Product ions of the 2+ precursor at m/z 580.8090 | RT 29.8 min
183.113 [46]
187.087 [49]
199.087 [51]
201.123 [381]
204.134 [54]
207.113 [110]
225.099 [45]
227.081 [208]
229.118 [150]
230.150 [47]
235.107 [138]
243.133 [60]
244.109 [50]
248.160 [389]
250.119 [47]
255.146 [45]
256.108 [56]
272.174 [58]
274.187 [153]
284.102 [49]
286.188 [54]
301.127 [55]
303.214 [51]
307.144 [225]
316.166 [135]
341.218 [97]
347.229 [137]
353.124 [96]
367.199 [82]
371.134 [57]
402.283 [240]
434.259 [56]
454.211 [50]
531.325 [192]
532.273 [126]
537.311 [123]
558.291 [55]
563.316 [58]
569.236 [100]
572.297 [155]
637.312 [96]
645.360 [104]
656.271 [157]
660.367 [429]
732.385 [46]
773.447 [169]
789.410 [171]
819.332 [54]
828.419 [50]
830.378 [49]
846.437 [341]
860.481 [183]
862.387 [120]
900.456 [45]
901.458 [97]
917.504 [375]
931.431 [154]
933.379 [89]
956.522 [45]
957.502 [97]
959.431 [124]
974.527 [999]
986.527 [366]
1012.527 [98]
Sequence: WGGSLEEVRK
Confidence: 99%
Mods: none
Theoretical neutral mass: 1159.5986 Da
Explained intensity: 35%
Backbone bonds with an ion: 8 of 9
Taxon: Leishmania mexicana
Labelled peaks:
| m/z | ion |
|---|---|
| 303.21 | y2+ +RK |
| 402.28 | y3+ +V |
| 531.33 | y4+ +E |
| 660.37 | y5+ +E |
| 773.45 | y6+ +L |
| 860.48 | y7+ +S |
| 917.50 | y8+ +G |
| 974.53 | y9+ +G |
| 244.11 | b2+ +WG |
| 301.13 | b3+ +G |
| 286.19 | y2-NH3+ |
| 956.52 | y9-H2O+ |
| 957.50 | y9-NH3+ |
| 572.30 | precursor-NH3++ |

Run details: The sample was prepared from Leishmania mexicana MHOM/GT/2001/U1103. The study asks how loss of the axonemal protein CFAP44 changes the protein composition of the Leishmania mexicana flagellar axoneme. Flagellar skeletons were purified from CFAP44 knockout promastigotes and the parental Cas9 T7 line and compared by label-free quantitative proteomics. Proteins were proteolysed with trypsin. Fragmentation by HCD; spectra measured on Q Exactive.